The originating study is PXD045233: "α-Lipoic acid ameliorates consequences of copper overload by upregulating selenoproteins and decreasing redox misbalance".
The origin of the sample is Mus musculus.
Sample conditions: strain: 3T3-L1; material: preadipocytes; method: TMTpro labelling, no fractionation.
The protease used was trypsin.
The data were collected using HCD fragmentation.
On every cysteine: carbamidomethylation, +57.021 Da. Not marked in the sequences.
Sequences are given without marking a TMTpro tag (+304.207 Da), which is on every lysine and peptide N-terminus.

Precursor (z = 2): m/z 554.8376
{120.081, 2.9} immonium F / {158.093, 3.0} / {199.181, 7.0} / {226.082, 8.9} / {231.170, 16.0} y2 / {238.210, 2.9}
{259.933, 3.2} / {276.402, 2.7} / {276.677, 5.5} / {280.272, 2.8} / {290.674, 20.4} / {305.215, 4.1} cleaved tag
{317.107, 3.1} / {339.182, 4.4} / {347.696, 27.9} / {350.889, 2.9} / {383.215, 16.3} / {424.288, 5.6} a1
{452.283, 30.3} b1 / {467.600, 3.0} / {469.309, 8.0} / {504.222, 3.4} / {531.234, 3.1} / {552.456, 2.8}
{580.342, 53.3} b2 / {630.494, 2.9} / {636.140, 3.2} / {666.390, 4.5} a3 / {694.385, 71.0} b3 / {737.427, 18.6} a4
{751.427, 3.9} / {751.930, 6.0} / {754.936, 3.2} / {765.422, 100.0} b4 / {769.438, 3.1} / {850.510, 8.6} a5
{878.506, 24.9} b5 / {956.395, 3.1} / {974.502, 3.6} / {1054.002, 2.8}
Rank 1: FQNALLV, low; else FQNALIV, low; else FQNAILV, very low
Mass alone cannot separate the I and L versions.
Observed mass: 1107.661 Da